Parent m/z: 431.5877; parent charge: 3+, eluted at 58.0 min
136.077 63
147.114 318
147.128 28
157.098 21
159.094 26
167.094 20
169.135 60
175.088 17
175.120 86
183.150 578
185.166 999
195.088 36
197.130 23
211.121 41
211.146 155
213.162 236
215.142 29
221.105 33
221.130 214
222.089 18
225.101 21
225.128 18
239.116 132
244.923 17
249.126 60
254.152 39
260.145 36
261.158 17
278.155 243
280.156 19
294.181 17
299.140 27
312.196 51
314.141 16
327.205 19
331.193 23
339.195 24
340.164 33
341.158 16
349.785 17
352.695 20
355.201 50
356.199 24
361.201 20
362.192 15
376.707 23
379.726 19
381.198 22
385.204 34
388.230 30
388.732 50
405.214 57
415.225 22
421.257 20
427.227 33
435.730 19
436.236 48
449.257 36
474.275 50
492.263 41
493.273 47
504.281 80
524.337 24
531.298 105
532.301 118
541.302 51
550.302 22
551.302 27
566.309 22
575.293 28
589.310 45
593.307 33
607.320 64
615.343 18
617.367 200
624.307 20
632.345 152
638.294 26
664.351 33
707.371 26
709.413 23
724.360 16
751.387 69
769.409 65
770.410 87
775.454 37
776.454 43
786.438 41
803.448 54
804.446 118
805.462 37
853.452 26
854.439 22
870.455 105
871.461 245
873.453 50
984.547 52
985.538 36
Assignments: y1 at 147.11; y2 at 278.16; y4 at 474.28; y5 at 531.30; y6 at 632.35; y7 at 769.41; y7++ at 385.20; y8 at 870.46; y8++ at 435.73; y9++ at 492.26; b2 at 213.16; b5 at 524.34; y2-H2O at 260.15; y7-H2O at 751.39; a2 at 185.17; internal GPV at 254.15; internal THT at 340.16; internal TGPV at 355.20; internal PITHT at 550.30; internal PITHTG at 607.32
Best match: IVPITHTGPVMK
Confidence in the match: confident
Next best: none in contention
Molecular formula: C59H101N15O15S; Share of listed intensity explained: 40%; Organism: Bombyx mori

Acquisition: Taxon: Bombyx mori. Recorded for this sample: material: whole animal; time: egg, freshly laid (white); stage: egg. Proteins were cut into peptides with trypsin. MS2 spectra: HCD, acquired on Orbitrap Exploris 480.